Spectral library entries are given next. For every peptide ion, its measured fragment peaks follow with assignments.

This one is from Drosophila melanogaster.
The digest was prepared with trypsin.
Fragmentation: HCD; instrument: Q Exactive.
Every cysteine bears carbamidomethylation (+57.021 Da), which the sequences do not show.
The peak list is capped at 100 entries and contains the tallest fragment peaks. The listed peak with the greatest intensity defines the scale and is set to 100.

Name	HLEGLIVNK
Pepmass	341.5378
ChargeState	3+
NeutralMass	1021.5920
Product m/z|Abundance [%]|annotation
102.056|1.2|Imm-E
103.435|1.2|
110.072|42.8|Imm-H
116.053|8.9|
120.081|11.1|
127.086|1.2|
129.092|1.9|
129.102|26.2|y1-18
130.086|12.0|y1-17
133.086|1.2|
136.075|3.4|
137.081|1.1|
138.066|2.8|
141.102|1.3|
143.118|1.8|
147.113|14.5|y1
156.077|1.7|
157.098|1.8|
169.097|3.3|
169.133|1.6|
175.118|2.4|
178.134|8.4|
179.997|3.1|
183.113|1.8|
183.149|1.4|
184.108|1.5|
185.165|6.6|
197.092|1.7|
199.180|2.6|
201.123|2.8|
204.133|1.4|
206.128|3.9|
208.107|2.5|
209.092|7.1|
211.143|1.3|
213.159|3.2|
214.118|3.7|
223.155|21.8|a2
226.119|10.7|
228.134|2.0|
228.933|1.9|
243.143|2.6|y2-18
244.129|9.7|y2-17
251.150|24.8|b2
261.155|23.1|y2
265.088|1.7|
269.135|100.0|
272.124|2.3|
278.111|1.2|
282.143|1.1|internal LEG-18
285.280|1.5|
297.144|17.9|
300.155|4.0|internal LEG
303.752|1.7|
308.170|2.5|
319.213|2.1|
324.123|2.6|
325.186|1.9|
327.201|1.2|internal IVN
335.120|1.3|
343.996|2.1|
360.028|7.7|
360.224|14.5|y3
362.182|8.9|b3-18
380.191|3.4|b3
408.150|1.2|
409.218|2.0|a4
419.203|2.7|b4-18
428.261|1.9|
437.212|11.3|b4
449.738|1.3|
473.306|2.8|y4
522.305|5.4|a5
550.298|3.5|b5
587.353|1.9|
1023.969|1.9|
END
Posterior probability: 0.99

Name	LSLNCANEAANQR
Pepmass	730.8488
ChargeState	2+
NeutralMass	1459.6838
Product m/z|Abundance [%]|annotation
101.072|10.8|Imm-Q
108.023|11.4|
116.496|13.0|
120.081|26.9|
126.179|15.6|
129.027|9.6|
129.066|16.8|
129.102|100.0|
130.087|19.7|
132.077|14.4|
133.043|17.8|Imm-C(cam)
136.076|42.2|
141.066|14.4|
143.082|23.6|
147.113|34.3|
155.117|10.4|
157.134|21.1|
158.093|12.3|y1-17
171.077|20.6|
173.092|17.2|
173.129|36.0|a2
174.160|31.6|
175.120|41.5|y1
183.113|31.1|b2-18
185.128|13.1|
196.108|17.6|
201.124|49.0|b2
214.118|12.3|
215.139|17.7|
219.043|13.3|
224.103|27.8|
229.119|17.1|
231.096|10.7|
237.055|25.1|
243.133|13.4|
244.127|16.2|
249.106|12.0|
249.160|18.0|
254.152|14.8|
272.070|19.8|
272.124|20.5|internal EAA
290.081|24.7|
294.180|14.5|
296.195|11.6|b3-18
303.757|26.5|
326.116|13.1|
347.227|19.9|
381.702|11.3|
405.214|14.9|
411.228|13.0|b4-17
468.242|11.6|
480.489|12.4|
484.759|12.3|
488.259|24.1|y4
559.295|46.1|y5
688.337|18.2|y6
713.351|98.1|
785.355|13.7|y7-17
802.381|41.6|y7
873.416|44.8|y8
1033.450|25.2|y9
1041.463|13.2|
1100.531|12.6|
1147.490|26.9|y10
END
Posterior probability: 0.99

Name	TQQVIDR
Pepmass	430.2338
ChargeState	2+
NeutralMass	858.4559
Product m/z|Abundance [%]|annotation
101.071|18.1|Imm-Q
102.055|5.1|
110.072|5.0|
112.087|8.2|Imm-R-17
114.066|5.8|
115.087|8.1|
116.071|10.7|
119.082|45.6|
120.081|31.2|
129.066|9.3|
129.102|70.6|
130.087|21.1|
130.097|4.9|
136.076|6.8|
141.066|5.1|
143.082|5.7|
143.118|5.0|
147.113|28.0|
157.133|17.0|
158.092|19.9|y1-17
159.077|5.3|
167.056|7.1|
169.061|8.9|
169.134|5.9|
171.076|5.7|
173.128|32.0|
175.119|100.0|y1
178.051|6.8|
183.114|5.1|
185.127|14.1|
186.088|17.3|
186.123|5.5|
187.108|8.0|
187.947|5.3|
188.103|6.0|
192.999|4.1|
195.076|18.8|
196.927|4.0|
198.087|6.4|
199.072|4.8|
199.181|4.4|
200.140|10.6|
201.124|6.0|
204.134|13.1|
205.916|8.9|
205.956|16.1|
208.953|4.0|
210.124|4.2|
212.103|12.8|b2-18
216.098|9.8|
217.956|9.5|
220.926|18.0|
227.686|5.3|
228.136|9.0|
229.131|18.2|
230.113|19.2|b2
235.966|15.4|
240.098|5.7|
240.135|8.5|
242.151|5.2|
244.166|4.0|
245.168|4.1|
246.154|4.8|
246.180|4.4|
248.159|7.1|
250.937|10.2|
252.898|6.6|
255.110|8.1|
258.144|4.6|
260.197|4.0|
262.937|18.4|
272.170|6.0|
273.119|13.6|y2-17
275.171|11.7|
281.124|12.4|
282.109|4.4|
290.146|11.3|y2
296.924|8.3|
299.135|6.5|
303.176|6.3|
303.749|4.0|
344.977|4.8|
359.028|6.6|
360.029|17.3|
361.027|10.8|
386.206|8.6|y3-17
388.255|4.3|
403.229|20.9|y3
413.252|4.5|
420.211|5.3|
444.281|13.5|
502.297|20.0|y4
548.265|4.3|
612.350|7.4|y5-18
613.332|14.1|y5-17
630.358|33.3|y5
631.353|12.3|
645.357|4.3|
661.347|7.0|
741.385|8.3|y6-17
END
Posterior probability: 0.99

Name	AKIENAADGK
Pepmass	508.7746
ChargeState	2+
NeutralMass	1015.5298
Product m/z|Abundance [%]|annotation
110.072|4.5|
118.723|2.3|
120.081|3.7|
128.108|2.5|
129.103|100.0|y1-18
130.087|14.8|y1-17
133.870|2.7|
136.076|26.0|
141.103|3.2|
144.860|2.8|
147.113|28.1|y1
147.125|3.2|
152.071|4.6|
155.118|3.5|
173.129|3.6|
175.119|6.5|
183.113|5.2|b2-17
186.124|3.1|y2-18
197.129|2.6|
200.139|11.9|b2
201.123|7.1|
204.135|14.0|y2
216.097|2.9|
218.149|3.7|
227.039|7.4|
237.122|3.0|
243.135|2.9|
249.251|2.3|
261.798|2.4|
292.164|4.3|
297.119|3.0|internal ENA-18
303.752|5.6|
310.176|30.1|
313.225|3.1|b3
315.131|3.6|internal ENA
319.162|9.5|y3
346.178|2.9|
357.179|3.3|internal IEN
390.198|6.5|y4
411.225|11.4|
428.211|3.5|
444.247|3.7|
492.276|3.2|
575.283|5.7|y6
626.573|2.4|
686.309|3.1|y7-18
704.324|5.5|y7
817.405|5.7|y8
END
Posterior probability: 0.99

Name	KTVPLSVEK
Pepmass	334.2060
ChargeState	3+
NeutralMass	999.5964
Product m/z|Abundance [%]|annotation
100.076|9.0|
102.056|19.8|Imm-E
110.072|53.1|
120.081|16.8|
129.067|25.6|
129.103|100.0|y1-18
130.087|45.0|y1-17
136.077|13.3|
141.103|8.9|
147.113|56.5|y1
159.113|60.1|
169.134|8.0|
169.897|6.3|
173.130|10.5|
175.120|19.6|
181.062|11.1|
181.135|31.3|
182.324|6.4|
183.150|13.9|
187.108|20.3|
187.144|10.5|
195.113|8.2|
201.125|7.4|
218.152|12.5|
223.156|10.7|
226.760|13.2|
226.783|12.1|
240.135|17.7|
243.629|7.5|
258.146|62.6|y2-18
267.183|11.9|
276.156|34.5|y2
285.195|9.9|
293.197|12.9|
294.184|7.7|
298.182|9.0|
303.754|15.6|
311.208|9.9|b3-18
329.219|46.3|b3
331.788|7.6|
351.239|7.7|
364.235|9.2|
366.842|8.9|
375.221|12.5|y3
382.247|17.6|
462.258|24.9|y4
END
Posterior probability: 0.99